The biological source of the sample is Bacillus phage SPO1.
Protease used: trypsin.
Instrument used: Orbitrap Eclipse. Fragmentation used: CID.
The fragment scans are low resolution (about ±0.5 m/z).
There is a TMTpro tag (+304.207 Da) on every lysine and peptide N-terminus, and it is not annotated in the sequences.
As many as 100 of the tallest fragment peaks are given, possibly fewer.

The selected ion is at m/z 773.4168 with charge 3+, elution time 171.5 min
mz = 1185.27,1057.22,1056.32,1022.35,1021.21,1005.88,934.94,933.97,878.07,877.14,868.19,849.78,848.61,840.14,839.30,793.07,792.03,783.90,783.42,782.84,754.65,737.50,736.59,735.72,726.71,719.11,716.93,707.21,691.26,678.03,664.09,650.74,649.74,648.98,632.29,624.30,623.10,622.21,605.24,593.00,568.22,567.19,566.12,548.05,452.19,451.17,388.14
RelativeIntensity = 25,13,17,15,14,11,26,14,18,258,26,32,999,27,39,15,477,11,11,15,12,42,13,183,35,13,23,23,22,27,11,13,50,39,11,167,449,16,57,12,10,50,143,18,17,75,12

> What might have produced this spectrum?
EETSTGFQLGDLIGDK
Estimated confidence: 0.99

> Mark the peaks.
451.17  y1
566.12  y2
623.10  y3
678.03  b10^2+
735.72  b11^2+
792.03  b12^2+
848.61  b13^2+
877.14  b14^2+
605.24  y3-18
839.30  b13-18^2+
452.19  y1 isotope
567.19  y2 isotope
624.30  y3 isotope

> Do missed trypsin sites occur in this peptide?
No missed cleavages.

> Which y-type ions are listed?
y1, y2 and y3.

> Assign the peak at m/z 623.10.
That's y3 at m/z 623.10, in other words the last 3 residues (GDK), charge 1+.

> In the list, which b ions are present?
b10, b11, b12, b13 and b14.